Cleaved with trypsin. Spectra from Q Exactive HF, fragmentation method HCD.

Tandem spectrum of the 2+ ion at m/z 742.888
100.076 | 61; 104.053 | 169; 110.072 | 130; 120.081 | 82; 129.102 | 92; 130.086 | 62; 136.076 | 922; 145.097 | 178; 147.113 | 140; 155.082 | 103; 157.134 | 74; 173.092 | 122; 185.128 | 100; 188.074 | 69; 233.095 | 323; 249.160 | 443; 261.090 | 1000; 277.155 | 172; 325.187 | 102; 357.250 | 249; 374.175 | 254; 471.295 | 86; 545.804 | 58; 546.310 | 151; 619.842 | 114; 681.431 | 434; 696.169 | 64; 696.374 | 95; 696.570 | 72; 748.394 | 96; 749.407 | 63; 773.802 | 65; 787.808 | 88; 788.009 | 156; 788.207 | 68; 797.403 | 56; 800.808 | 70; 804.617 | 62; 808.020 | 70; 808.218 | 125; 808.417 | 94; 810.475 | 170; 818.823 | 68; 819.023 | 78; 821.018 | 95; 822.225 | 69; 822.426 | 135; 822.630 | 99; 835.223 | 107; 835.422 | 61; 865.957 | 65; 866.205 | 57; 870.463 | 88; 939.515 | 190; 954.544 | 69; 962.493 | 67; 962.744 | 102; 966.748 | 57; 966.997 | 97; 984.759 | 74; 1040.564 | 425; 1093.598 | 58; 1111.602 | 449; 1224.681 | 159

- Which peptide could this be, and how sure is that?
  {"MEIATEEPLNPIK": "almost certain"}

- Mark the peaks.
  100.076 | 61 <?>; 104.053 | 169 <Imm-M>; 110.072 | 130 <?>; 120.081 | 82 <?>; 129.102 | 92 <y1-H2O>; 130.086 | 62 <y1-NH3>; 136.076 | 922 <?>; 145.097 | 178 <int AT-CO>; 147.113 | 140 <y1>; 155.082 | 103 <int AT-H2O>; 157.134 | 74 <int IA-CO>; 173.092 | 122 <int AT>; 185.128 | 100 <int IA>; 188.074 | 69 <?>; 233.095 | 323 <a2>; 249.160 | 443 <?>; 261.090 | 1000 <b2>; 277.155 | 172 <?>; 325.187 | 102 <int PLN>; 357.250 | 249 <y3>; 374.175 | 254 <b3>; 471.295 | 86 <y4>; 545.804 | 58 <?>; 546.310 | 151 <?>; 619.842 | 114 <?>; 681.431 | 434 <y6>; 696.169 | 64 <?>; 696.374 | 95 <?>; 696.570 | 72 <?>; 748.394 | 96 <?>; 749.407 | 63 <?>; 773.802 | 65 <?>; 787.808 | 88 <?>; 788.009 | 156 <?>; 788.207 | 68 <?>; 797.403 | 56 <?>; 800.808 | 70 <?>; 804.617 | 62 <?>; 808.020 | 70 <?>; 808.218 | 125 <?>; 808.417 | 94 <?>; 810.475 | 170 <y7>; 818.823 | 68 <?>; 819.023 | 78 <?>; 821.018 | 95 <?>; 822.225 | 69 <?>; 822.426 | 135 <?>; 822.630 | 99 <?>; 835.223 | 107 <?>; 835.422 | 61 <?>; 865.957 | 65 <?>; 866.205 | 57 <?>; 870.463 | 88 <?>; 939.515 | 190 <y8>; 954.544 | 69 <?>; 962.493 | 67 <?>; 962.744 | 102 <?>; 966.748 | 57 <?>; 966.997 | 97 <?>; 984.759 | 74 <?>; 1040.564 | 425 <y9>; 1093.598 | 58 <y10-H2O>; 1111.602 | 449 <y10>; 1224.681 | 159 <y11>

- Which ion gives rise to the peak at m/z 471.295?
  m/z 471.295 represents y4, namely the last 4 residues (NPIK), charge 1+.